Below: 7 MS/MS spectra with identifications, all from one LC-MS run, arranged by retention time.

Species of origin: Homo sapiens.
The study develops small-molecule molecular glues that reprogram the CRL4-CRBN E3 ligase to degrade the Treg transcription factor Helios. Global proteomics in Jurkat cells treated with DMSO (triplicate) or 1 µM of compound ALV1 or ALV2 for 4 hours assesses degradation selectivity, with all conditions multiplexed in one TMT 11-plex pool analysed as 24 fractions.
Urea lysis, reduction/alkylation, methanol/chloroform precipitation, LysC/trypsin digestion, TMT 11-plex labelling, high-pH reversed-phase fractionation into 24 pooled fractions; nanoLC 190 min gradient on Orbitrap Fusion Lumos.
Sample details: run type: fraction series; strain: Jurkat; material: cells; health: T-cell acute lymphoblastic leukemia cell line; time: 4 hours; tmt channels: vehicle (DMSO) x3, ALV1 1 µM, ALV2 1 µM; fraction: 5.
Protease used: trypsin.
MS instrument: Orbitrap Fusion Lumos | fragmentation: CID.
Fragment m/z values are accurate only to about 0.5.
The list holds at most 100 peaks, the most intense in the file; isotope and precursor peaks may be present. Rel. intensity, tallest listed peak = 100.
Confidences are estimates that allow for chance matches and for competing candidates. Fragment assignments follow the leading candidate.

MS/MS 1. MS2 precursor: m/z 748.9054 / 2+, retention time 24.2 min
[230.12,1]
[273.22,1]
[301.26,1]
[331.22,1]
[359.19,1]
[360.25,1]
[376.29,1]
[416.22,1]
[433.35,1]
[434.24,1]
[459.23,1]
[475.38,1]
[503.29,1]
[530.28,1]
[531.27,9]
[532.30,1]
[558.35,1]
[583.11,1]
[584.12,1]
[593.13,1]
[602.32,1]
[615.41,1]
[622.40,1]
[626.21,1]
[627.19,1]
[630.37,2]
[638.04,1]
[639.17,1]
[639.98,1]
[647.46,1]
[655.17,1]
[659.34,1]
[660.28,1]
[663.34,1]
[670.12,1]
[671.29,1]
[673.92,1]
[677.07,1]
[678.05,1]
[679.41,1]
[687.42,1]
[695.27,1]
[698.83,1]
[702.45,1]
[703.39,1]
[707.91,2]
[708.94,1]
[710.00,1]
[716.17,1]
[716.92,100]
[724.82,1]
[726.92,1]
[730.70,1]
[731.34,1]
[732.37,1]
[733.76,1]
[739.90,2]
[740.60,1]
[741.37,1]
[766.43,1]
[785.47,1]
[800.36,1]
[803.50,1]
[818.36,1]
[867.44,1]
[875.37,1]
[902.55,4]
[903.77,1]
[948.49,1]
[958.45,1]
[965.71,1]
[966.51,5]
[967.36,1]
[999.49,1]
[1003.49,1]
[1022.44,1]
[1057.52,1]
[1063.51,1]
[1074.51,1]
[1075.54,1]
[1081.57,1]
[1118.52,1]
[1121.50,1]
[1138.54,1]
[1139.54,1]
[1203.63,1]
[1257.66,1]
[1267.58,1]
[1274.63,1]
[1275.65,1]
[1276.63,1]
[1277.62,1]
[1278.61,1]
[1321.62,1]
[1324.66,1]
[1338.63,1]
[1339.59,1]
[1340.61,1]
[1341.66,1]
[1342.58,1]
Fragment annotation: y7 = 966.51, b3 +[TMT6plex]-EGD = 531.27, prec-H2O^2 = 739.90, b3 13C = 532.30, y7 13C = 967.36
Ranked matches: {"[TMT6plex]-EGDVTSGM[Oxidation]VK[TMT6plex]": "highly likely"}
Formula: C57[13C]8H111N13[15N]2O22S | Precursor mass error: +0.3 ppm | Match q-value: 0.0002 | Source protein: Zinc finger RNA-binding protein (ZFR, Q96KR1)

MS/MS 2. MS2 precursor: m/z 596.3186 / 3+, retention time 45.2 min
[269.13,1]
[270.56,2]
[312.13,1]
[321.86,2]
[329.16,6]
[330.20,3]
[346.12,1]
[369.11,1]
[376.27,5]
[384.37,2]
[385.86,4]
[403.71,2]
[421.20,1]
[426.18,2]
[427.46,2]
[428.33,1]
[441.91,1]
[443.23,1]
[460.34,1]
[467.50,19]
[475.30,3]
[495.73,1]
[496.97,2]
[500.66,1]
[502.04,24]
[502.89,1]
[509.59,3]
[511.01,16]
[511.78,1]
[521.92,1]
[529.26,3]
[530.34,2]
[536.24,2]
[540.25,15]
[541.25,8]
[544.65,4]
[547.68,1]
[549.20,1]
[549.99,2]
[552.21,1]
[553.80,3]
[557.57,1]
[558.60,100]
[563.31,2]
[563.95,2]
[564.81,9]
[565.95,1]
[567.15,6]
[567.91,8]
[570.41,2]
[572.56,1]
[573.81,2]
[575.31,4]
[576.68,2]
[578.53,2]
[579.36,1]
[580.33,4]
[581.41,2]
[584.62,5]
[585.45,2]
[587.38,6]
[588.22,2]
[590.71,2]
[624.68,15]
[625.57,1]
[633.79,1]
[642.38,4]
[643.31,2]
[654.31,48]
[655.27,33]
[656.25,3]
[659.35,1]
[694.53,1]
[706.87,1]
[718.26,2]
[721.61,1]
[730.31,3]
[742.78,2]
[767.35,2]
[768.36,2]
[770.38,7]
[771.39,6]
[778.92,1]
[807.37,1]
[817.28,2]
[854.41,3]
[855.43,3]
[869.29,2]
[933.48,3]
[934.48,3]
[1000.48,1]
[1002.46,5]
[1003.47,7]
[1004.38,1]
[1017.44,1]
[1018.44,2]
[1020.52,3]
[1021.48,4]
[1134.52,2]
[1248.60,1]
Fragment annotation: y3 +PGR = 329.16, y5 +PN = 540.25, y7 +GG = 654.31, y8 +I = 767.35, y8^2 = 384.37, y9 +S = 854.41, b3 +[TMT6plex]-NGQ = 529.26, b4 +I = 642.38, b5 +Q = 770.38, b6 +Y = 933.48, b6^2 = 467.50, b7 +S = 1020.52, b7^2 = 511.01, b10^2 +IGG = 624.68, y4-NH3 = 426.18, y6-NH3 = 580.33, b7-H2O = 1002.46, b7-NH3 = 1003.47, b7-H2O^2 = 502.04, b8-H2O^2 = 558.60, y6-NH3 13C = 581.41, b4 13C = 643.31, b7-NH3 13C = 1004.38
Ranked matches: {"[TMT6plex]-NGQIQYSIGGPNPGR": "almost certain"}
Formula: C74[13C]4H124N23[15N]O24 | Precursor mass error: +0.8 ppm | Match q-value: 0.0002 | Source protein: NHL repeat-containing protein 2 (NHLRC2, Q8NBF2)

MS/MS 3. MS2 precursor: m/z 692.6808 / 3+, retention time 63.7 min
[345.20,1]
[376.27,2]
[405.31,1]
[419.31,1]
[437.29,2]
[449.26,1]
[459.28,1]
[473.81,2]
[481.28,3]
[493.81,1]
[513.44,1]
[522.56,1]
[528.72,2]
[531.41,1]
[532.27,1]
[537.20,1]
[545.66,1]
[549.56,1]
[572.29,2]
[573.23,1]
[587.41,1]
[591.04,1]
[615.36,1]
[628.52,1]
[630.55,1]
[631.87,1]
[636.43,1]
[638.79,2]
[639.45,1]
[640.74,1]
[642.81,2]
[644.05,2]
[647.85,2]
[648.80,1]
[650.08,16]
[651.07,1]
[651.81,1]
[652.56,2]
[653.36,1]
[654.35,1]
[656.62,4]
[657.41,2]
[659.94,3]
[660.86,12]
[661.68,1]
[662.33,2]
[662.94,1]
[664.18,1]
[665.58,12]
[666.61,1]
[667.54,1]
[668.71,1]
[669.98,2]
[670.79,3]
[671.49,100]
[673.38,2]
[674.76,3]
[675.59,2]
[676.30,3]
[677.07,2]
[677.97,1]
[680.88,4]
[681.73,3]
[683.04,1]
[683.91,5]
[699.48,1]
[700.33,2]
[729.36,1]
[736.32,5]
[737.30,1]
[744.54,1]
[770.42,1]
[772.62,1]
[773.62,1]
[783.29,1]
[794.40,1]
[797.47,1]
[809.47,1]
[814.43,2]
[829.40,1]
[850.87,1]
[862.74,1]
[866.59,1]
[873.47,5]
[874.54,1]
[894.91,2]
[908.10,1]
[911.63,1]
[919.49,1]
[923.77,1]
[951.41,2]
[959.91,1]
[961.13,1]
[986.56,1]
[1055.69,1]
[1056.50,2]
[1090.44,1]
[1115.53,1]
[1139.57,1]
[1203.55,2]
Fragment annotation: y6 = 736.32, y7 +H = 873.47, y7^2 = 437.29, b5 = 700.33, b7^2 +NM[Oxidation] = 481.28, b10^2 +ELH = 670.79, y6 13C = 737.30, y7 13C = 874.54
Ranked matches: {"[TMT6plex]-DGGLQNM[Oxidation]ELHGM[Oxidation]IMLR": "highly likely"}
Formula: C83[13C]4H147N24[15N]O27S3 | Precursor mass error: +2.0 ppm | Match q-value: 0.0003 | Source protein: Coatomer subunit delta (ARCN1, P48444)

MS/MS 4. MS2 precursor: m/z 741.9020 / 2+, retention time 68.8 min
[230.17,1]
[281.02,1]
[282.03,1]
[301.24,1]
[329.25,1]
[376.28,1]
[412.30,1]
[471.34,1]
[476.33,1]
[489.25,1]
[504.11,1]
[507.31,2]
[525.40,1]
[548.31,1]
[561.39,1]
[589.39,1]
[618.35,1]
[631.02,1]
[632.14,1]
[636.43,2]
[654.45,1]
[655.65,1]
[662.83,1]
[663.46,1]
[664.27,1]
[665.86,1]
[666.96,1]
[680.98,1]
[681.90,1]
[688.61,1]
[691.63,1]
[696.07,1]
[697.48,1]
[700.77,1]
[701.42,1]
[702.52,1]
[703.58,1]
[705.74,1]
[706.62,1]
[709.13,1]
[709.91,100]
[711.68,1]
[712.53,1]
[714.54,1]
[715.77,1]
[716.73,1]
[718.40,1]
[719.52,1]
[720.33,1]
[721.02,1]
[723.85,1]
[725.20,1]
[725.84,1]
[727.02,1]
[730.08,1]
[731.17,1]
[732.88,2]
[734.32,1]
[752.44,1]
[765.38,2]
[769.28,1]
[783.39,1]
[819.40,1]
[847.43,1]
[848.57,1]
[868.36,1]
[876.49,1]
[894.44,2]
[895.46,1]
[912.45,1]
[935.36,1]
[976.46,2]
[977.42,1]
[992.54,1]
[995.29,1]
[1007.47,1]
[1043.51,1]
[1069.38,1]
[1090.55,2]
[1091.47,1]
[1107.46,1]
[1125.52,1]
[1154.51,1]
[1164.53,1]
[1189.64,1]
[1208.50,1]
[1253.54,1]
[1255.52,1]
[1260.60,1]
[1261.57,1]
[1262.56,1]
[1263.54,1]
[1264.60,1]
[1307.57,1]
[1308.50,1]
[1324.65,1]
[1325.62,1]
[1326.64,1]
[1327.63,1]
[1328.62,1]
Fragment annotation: y2 +MK[TMT6plex] = 507.31, b7-NH3 = 1090.55, b7-NH3 13C = 1091.47
Ranked matches: {"[TMT6plex]-VM[Oxidation]IEEEMK[TMT6plex]": "highly likely"}
Formula: C58[13C]8H113N11[15N]2O20S2 | Precursor mass error: +1.3 ppm | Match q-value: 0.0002 | Source protein: MRG/MORF4L-binding protein (MRGBP, Q9NV56)

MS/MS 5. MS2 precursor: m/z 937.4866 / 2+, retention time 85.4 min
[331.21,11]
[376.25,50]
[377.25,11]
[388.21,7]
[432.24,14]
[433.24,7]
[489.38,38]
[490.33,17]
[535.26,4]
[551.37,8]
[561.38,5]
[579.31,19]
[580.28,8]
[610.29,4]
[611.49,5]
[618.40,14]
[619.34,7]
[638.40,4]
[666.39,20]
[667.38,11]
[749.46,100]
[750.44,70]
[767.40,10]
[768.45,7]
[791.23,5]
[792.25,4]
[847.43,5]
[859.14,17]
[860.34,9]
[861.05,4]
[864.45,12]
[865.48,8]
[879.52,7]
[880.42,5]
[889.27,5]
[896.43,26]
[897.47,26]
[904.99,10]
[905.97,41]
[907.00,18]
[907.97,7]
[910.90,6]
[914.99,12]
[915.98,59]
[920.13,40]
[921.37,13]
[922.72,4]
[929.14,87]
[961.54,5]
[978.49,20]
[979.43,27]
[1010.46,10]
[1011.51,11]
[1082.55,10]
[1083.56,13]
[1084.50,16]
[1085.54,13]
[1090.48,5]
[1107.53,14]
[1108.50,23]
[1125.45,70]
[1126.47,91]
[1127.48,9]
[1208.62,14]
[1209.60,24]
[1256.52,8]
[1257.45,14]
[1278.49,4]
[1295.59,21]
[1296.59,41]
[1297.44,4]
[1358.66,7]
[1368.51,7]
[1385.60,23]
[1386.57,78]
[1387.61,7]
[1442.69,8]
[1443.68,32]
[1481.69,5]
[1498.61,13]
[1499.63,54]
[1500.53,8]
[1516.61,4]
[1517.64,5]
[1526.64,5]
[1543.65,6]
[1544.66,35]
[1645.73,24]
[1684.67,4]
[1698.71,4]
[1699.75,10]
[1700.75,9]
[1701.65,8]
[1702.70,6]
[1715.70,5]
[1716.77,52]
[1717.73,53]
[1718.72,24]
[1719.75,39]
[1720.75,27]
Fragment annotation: y1 +K[TMT6plex] = 376.25, y2 +I = 489.38, y3 +E = 618.40, y4 +M = 749.46, y5 +D = 864.45, y6 +N = 978.49, y8 +TE = 1208.62, y9 +S = 1295.59, y10 +F = 1442.69, y11 +T = 1543.65, b1 +[TMT6plex]-T = 331.21, b2 +T = 432.24, b3 +F = 579.31, b4 +S = 666.39, b5 +T = 767.40, b6 +E = 896.43, b7 +N = 1010.46, b8 +D = 1125.45, b9 +M = 1256.52, b10 +E = 1385.60, b11 +I = 1498.61, y5-NH3 = 847.43, y6-NH3 = 961.54, y7-NH3 = 1090.48, y11-NH3 = 1526.64, b3-H2O = 561.38, b8-NH3 = 1108.50, b10-NH3 = 1368.51, b11-NH3 = 1481.69, a3 = 551.37, a4 = 638.40, y7 or b8-H2O = 1107.53, y1 13C = 377.25, b3 13C = 580.28, y3 13C = 619.34, b4 13C = 667.38, y5 13C = 865.48
Ranked matches: {"[TMT6plex]-TTFSTENDMEIK[TMT6plex]": "almost certain"}
Formula: C75[13C]8H134N16[15N]2O28S | Precursor mass error: +2.2 ppm | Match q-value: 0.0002 | Source protein: RB1-inducible coiled-coil protein 1 (RB1CC1, Q8TDY2)

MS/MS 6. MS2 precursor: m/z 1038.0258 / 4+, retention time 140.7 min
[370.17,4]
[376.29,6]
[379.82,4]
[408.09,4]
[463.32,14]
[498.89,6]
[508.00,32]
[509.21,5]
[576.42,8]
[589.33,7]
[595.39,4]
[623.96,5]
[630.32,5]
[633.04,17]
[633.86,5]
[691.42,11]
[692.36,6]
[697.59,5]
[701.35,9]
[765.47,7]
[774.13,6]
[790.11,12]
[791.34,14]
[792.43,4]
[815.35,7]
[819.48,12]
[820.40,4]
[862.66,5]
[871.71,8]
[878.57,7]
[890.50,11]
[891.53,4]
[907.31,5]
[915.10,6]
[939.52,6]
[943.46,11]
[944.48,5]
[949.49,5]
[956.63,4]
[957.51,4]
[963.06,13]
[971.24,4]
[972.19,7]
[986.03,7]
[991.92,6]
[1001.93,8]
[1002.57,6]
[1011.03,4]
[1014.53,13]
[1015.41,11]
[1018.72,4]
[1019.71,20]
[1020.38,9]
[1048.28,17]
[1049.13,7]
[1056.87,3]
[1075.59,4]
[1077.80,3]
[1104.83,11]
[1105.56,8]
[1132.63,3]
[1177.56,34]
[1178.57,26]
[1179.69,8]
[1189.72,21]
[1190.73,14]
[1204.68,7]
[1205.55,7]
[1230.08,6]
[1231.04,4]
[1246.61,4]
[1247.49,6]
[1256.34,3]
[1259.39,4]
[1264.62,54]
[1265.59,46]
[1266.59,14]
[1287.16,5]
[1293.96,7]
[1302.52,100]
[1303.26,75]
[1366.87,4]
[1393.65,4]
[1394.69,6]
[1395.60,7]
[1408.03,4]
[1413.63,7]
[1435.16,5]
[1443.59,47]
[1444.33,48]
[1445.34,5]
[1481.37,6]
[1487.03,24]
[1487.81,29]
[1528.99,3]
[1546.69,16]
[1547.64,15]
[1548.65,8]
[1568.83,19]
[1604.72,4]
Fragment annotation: y1 +K[TMT6plex] = 376.29, y2 +S = 463.32, y3 +L = 576.42, y4 +D = 691.42, y5 +Q = 819.48, y6 +A = 890.50, y7 +Q = 1018.72, y8 +G = 1075.59, y9 +G = 1132.63, y12 +GFG = 1393.65, y14^2 +GQ = 790.11, y20^2 = 1104.83, y24^2 = 1302.52, y26^2 +GQ = 1394.69, y27^2 +P = 1443.59, y28^2 +S = 1487.03, b6 = 630.32, b7 +A = 701.35, b9 +GG = 815.35, b10 +Q = 943.46, b11 +A = 1014.53, b11^2 = 508.00, b12 +Y = 1177.56, b13 +S = 1264.62, b13^2 = 633.04, b16 +PGQ = 1546.69, b23^2 = 1105.56, b25^2 +QA = 1204.68, b13-H2O = 1246.61, y10 or y22^2 = 1189.72, y4 13C = 692.36, y5 13C = 820.40, y6 13C = 891.53, b10 13C = 944.48, b12 13C = 1178.57, b13 13C = 1265.59, b16 13C = 1547.64
Ranked matches: {"[TMT6plex]-ASGAGGAGGQAYSPGQPQGLLGPQAYGQGFGGGQAQDLSK[TMT6plex]": "almost certain"}
Formula: C174[13C]8H280N50[15N]2O59 | Precursor mass error: +0.6 ppm | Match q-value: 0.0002 | Source protein: Proline-rich protein 12 (PRR12, Q9ULL5)

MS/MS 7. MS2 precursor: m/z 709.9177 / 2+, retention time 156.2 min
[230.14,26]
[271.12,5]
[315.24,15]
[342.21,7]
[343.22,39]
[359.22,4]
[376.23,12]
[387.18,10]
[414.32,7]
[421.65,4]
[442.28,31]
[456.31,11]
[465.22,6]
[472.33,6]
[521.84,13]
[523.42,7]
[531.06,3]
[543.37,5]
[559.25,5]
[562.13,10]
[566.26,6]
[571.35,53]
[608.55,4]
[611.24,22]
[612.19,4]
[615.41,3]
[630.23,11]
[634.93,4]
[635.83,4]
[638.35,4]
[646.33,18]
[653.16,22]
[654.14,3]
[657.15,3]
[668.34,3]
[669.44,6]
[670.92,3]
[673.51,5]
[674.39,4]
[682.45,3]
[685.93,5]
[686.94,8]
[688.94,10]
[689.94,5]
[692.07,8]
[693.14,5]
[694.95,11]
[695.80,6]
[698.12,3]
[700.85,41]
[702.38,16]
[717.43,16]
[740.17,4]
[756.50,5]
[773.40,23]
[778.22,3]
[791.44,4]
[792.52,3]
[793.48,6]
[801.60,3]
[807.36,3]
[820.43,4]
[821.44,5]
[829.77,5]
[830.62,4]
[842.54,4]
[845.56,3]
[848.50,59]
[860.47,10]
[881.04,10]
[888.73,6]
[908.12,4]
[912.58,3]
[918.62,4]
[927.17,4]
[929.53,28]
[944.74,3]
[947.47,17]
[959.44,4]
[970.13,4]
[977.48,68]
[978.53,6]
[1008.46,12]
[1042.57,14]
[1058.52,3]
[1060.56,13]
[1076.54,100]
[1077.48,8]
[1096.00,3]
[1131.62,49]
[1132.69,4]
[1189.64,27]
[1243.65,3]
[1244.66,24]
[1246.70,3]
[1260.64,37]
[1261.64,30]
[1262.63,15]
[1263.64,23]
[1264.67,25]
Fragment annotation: y3 +AIR = 359.22, y4 +L = 472.33, y5 +S = 559.25, y6 +S = 646.33, y7 +A = 717.43, y8 +M = 848.50, y9 +E = 977.48, y10 +V = 1076.54, b1 +[TMT6plex]-L = 343.22, b2 +V = 442.28, b3 +E = 571.35, b4 +M = 702.38, b5 +A = 773.40, b6 +S = 860.47, b7 +S = 947.47, b8 +L = 1060.56, b9 +A = 1131.62, b10 +I = 1244.66, y3-NH3 = 342.21, y9-H2O = 959.44, y10-H2O = 1058.52, b7-H2O = 929.53, b8-H2O = 1042.57, a1 = 315.24, a2 = 414.32, a3 = 543.37, prec-H2O^2 = 700.85, y9 13C = 978.53, y10 13C = 1077.48, b9 13C = 1132.69
Ranked matches: {"[TMT6plex]-LVEMASSLAIR": "almost certain"}
Formula: C59[13C]4H112N15[15N]O18S | Precursor mass error: +3.0 ppm | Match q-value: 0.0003 | Source protein: Transformation/transcription domain-associated protein (TRRAP, Q9Y4A5)